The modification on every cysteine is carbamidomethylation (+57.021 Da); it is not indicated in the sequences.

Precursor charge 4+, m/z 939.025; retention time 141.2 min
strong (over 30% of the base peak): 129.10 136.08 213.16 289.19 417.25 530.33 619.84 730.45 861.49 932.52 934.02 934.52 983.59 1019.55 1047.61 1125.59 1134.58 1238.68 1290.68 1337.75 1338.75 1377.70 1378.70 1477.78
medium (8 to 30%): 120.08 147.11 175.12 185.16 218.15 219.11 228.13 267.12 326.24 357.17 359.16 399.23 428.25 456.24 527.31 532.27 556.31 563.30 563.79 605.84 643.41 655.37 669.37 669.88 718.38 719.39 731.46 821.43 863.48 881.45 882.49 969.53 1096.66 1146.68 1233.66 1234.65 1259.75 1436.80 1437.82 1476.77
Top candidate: LVLVSITLENNYLTLEAPGM(+15.99)EQIVLPIKLPSSNK, weak, 60%
Assigned peaks: y1-H2O at 129.10; imm. Y at 136.08; y1 at 147.11; a2 at 185.16; b2 at 213.16; b3 at 326.24; y5 at 532.27; y17(2+) at 934.02; precursor-H2O(4+) at 934.52; y18(2+) at 969.53; y9 at 983.59; y10 at 1096.66
Likely co-fragmented peptide: VKAEVQNLGGELVVSGVDSAMSLIQAAK, 3+, precursor 938.51. Ions: y2 at 218.15; y3 at 289.19; y4 at 417.25; b4 at 428.25; y5 at 530.33; y6 at 643.41; y7 at 730.45; y8 at 861.49; y9 at 932.52; y10 at 1019.55; b11 at 1125.59; y11 at 1134.58; y12 at 1233.66; b12 at 1238.68; y13 at 1290.68; b13 at 1337.75; y14 at 1377.70; b14 at 1436.80; y15 at 1476.77

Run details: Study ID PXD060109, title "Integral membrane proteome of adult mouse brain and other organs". Biological source: Mus musculus. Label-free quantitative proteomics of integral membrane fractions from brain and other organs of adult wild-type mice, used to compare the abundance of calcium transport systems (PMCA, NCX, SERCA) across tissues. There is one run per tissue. Recorded for this sample: genotype: wild type; material: intestine; extract: integral membrane fraction (carbonate-extracted); time: adult. Digestion: trypsin.